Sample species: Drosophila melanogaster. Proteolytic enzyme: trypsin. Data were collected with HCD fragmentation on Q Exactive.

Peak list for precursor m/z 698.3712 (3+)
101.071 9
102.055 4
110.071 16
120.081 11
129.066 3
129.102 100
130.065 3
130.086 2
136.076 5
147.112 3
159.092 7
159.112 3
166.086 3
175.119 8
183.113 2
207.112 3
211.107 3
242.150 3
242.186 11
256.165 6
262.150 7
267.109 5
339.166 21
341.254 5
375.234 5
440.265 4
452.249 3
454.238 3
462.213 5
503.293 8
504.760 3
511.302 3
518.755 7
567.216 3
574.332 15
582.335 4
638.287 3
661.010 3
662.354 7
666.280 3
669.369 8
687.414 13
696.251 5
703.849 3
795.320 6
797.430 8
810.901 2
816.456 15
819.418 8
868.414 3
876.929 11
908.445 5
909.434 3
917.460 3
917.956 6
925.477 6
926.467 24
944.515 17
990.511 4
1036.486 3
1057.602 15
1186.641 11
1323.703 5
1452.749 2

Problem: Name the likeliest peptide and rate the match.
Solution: IKVDGQEHELQELAQISR
Est. probability: 0.99
Lower-ranked matches: none found

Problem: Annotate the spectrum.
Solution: 175.119 y1+ +R | 262.150 y2+ +S | 375.234 y3+ +I | 503.293 y4+ +Q | 574.332 y5+ +A | 687.414 y6+ +L | 816.456 y7+ +E | 944.515 y8+ +Q | 1057.602 y9+ +L | 1186.641 y10+ +E | 1323.703 y11+ +H | 662.354 y11++ | 1452.749 y12+ +E | 819.418 y14++ +GQ | 876.929 y15++ +D | 926.467 y16++ +V | 990.511 y17++ +K | 242.186 b2+ +IK | 341.254 b3+ +V | 454.238 b8++ | 518.755 b9++ +E | 703.849 b12++ +LQE | 810.901 y14-NH3++ | 868.414 y15-NH3++ | 917.460 y16-H2O++ | 917.956 y16-NH3++ | 242.150 LQ internal | 267.109 EH internal | 101.071 immonium Q | 102.055 immonium E | 110.071 immonium H

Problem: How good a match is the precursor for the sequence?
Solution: m/z calculated: 698.3710. Resulting error: +0.2 ppm.

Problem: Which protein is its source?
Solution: Ribosome-recycling factor, mitochondrial (mRRF1, Q8T0M6), residues 113 to 130.

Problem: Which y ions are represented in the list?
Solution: y1, y2, y3, y4, y5, y6, y7, y8, y9, y10, y11, y12, y14, y15, y16 and y17.